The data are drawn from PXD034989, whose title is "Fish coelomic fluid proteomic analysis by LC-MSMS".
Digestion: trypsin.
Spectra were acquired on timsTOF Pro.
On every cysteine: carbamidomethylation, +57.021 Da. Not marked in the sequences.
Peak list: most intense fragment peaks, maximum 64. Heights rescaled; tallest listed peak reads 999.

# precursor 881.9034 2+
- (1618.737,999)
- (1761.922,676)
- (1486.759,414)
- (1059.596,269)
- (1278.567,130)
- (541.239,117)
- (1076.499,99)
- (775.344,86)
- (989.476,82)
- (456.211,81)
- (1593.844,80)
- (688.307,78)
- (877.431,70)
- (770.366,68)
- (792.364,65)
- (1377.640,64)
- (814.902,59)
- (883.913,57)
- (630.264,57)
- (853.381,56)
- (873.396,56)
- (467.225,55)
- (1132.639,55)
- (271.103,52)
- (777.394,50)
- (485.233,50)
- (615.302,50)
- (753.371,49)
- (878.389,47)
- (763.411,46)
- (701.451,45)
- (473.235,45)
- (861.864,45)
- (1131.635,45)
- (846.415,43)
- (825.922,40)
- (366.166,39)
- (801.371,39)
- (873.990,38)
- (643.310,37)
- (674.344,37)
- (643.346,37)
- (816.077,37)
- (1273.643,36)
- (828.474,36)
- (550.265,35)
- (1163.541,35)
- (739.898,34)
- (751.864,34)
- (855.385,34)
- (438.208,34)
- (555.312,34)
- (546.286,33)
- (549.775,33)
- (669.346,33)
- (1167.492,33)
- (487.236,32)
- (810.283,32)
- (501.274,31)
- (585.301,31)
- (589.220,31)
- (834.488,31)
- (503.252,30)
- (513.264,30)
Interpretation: GSPSGVDSSLTSFFSCK - confident
Modifications: only the fixed ones
Precursor error: +2.4 ppm
Protein match: C1q domain-containing protein (c1qb, A0A8K9V6Q7)
Protein positions: 118-134
Neutral mass: 1761.792 Da
Stretches of unproven order: P3-G5, L10-T11, F14-K17
Fragment ions: 456.211 internal-PSGVD, 467.225 b6-H2O, 485.233 b6, 541.239 y4, 688.307 y5, 775.344 y6, 801.371 y15-NH3 2+, 853.381 y16 2+, 873.396 prec-NH3 2+, 989.476 y8, 1076.499 y9, 1163.541 y10, 1278.567 y11, 1377.640 y12, 1618.737 y15